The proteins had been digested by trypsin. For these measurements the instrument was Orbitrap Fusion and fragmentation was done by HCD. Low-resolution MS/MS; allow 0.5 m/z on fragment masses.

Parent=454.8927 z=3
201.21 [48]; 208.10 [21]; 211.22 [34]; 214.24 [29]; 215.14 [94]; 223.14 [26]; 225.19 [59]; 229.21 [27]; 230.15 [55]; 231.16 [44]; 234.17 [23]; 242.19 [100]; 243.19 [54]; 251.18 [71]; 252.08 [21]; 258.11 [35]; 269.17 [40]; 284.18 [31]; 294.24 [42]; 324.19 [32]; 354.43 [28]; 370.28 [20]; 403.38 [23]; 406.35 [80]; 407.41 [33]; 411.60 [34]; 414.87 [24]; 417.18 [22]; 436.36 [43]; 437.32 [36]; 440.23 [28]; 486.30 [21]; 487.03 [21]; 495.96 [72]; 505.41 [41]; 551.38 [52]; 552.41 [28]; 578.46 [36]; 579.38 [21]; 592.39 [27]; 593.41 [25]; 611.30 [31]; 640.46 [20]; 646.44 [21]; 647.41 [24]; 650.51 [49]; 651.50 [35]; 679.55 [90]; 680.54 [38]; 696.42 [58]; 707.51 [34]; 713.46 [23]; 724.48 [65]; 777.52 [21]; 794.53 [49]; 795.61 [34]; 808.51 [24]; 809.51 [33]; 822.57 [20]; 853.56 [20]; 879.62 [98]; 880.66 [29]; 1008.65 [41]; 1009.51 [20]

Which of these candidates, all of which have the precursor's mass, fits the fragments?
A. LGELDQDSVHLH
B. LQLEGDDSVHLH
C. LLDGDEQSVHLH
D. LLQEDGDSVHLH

Best fit: B

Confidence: 0.99
Assigned peaks: 242.19 = b2, 879.62 = y8, 406.35 = y3, 251.18 = y2-H2O, 294.24 = y8^3+, 505.41 = y4, 1008.65 = y9, 269.17 = y2, 707.51 = y6, 214.24 = a2, 880.66 = y8 isotope, 354.43 = y6^2+, 440.23 = y8^2+, 592.39 = y5, 822.57 = y7, 1009.51 = y9 isotope